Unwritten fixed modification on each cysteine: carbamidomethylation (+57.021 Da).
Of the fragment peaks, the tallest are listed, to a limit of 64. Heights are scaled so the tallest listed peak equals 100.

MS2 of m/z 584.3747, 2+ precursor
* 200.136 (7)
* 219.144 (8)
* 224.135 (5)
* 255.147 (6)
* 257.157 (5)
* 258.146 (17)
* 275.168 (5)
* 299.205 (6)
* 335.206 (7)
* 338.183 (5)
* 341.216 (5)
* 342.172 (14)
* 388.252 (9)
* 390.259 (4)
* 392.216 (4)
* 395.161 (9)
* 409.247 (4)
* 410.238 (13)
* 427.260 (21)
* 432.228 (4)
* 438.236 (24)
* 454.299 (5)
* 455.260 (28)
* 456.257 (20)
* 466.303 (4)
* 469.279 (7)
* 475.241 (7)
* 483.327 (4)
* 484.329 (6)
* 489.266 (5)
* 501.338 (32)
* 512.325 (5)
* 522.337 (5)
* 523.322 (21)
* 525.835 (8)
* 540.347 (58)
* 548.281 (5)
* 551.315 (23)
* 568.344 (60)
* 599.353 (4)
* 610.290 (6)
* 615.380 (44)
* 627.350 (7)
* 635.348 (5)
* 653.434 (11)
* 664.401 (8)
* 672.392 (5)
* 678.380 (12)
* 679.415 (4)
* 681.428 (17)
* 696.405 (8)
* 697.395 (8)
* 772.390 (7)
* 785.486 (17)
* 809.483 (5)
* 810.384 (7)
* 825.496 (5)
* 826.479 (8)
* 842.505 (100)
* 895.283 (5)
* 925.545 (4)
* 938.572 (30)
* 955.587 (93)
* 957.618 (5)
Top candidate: VILGGLNLIQK, 50%; VLLGGLNLIQK, 50%
Leucine and isoleucine cannot be told apart here.
Fragment assignments (first sequence):
257.16 y2-H2O
258.15 y2-NH3
275.17 y2
341.22 int(LNL)
388.25 y3
454.30 int(LNLI)
483.33 y4-H2O
501.34 y4
615.38 y5
785.49 y7
842.51 y8
938.57 y9-NH3
955.59 y9

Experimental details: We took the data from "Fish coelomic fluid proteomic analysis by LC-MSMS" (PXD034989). Proteolysis was carried out with trypsin. MS instrument: timsTOF Pro.